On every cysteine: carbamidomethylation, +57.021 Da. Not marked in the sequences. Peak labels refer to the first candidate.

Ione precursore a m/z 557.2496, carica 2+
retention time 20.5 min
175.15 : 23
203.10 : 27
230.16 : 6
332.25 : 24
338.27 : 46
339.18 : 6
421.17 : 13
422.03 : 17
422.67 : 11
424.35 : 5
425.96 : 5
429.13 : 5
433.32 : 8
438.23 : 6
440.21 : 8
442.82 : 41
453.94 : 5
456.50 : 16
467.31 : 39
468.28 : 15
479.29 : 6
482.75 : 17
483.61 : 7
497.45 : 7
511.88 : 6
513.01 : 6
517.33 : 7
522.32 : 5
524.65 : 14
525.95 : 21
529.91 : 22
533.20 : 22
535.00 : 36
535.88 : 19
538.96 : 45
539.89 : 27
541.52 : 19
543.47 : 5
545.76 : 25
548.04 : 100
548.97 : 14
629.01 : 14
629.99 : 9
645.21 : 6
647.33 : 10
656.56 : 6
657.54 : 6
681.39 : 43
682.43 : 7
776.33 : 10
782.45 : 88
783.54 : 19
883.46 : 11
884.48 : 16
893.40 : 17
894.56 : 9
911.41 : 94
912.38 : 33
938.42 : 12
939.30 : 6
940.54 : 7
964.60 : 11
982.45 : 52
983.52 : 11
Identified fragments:
y2 +YR 338.27
y3 +E 467.31
y5 +DV 681.39
y6 +T 782.45
y7 +E 911.41
y7²⁺ 456.50
y8 +A 982.45
b2 +MA 203.10
b3 +E 332.25
b4 +T 433.32
b6 +DV 647.33
b7 +E 776.33
y7-H2O 893.40
y1 or a2 175.15
p-H2O²⁺ 548.04
y3 isotope 468.28
y5 isotope 682.43
y6 isotope 783.54
y7-H2O isotope 894.56
y7 isotope 912.38
y8 isotope 983.52
Possible peptides:
  MAETDVEYR (99%)
Modified residues: none | Molecular formula: C46H72N12O18S | Theoretical neutral mass: 1112.4808 Da | Bond coverage: 6 of 8 | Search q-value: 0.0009 | Source protein: Paraflagellar rod component (Tb08.30K1.530, Q57TU7) | Location: 250-258 | Species: Trypanosoma brucei | Measured neutral mass: 1112.485 Da | Order not shown by the fragments: D5-V6, Y8-R9

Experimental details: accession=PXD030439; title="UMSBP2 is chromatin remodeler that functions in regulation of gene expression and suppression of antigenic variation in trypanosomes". Origin (species): Trypanosoma brucei. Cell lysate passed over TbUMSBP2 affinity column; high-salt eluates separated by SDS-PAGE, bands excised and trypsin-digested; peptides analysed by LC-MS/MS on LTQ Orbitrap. Experimental condition: material: cell lysate; treatment: affinity pull-down with TbUMSBP2 bait; extract: high-salt eluate, SDS-PAGE gel band, tryptic digest. The digestion used trypsin. Mass spectrometer LTQ Orbitrap, fragmentation CID. Fragment masses are of low resolution, good to about 0.5 m/z.